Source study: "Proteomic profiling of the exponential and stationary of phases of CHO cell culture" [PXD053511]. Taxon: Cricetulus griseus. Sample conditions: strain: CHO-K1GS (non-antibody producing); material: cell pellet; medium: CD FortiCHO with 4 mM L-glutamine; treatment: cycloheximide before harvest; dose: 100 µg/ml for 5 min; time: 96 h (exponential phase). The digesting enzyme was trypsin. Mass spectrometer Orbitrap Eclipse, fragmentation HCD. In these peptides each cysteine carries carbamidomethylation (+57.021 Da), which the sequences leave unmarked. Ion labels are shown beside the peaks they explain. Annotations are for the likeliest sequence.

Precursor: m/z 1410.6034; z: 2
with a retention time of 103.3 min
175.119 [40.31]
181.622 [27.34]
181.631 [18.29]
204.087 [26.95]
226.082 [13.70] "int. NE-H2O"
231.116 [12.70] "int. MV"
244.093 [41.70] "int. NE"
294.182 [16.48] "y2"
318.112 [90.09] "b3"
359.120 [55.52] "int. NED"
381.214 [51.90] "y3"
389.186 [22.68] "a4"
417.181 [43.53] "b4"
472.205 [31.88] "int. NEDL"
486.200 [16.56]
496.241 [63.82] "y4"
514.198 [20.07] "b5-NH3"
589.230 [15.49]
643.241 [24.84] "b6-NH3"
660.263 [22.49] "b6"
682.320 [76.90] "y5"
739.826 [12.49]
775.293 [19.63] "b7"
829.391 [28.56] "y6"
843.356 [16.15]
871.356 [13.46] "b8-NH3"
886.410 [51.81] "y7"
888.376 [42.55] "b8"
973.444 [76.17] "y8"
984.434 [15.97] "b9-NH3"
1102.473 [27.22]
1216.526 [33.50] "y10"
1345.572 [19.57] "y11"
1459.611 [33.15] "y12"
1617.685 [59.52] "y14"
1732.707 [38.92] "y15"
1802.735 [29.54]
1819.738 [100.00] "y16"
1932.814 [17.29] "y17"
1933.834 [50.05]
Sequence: ADMVNEDLLSDGTNENESGFWDSFK - 99%
Modifications: none
Chemical formula: C120H174N30O47S
Monoisotopic mass: 2819.1868 Da
Share of listed intensity explained: 80%
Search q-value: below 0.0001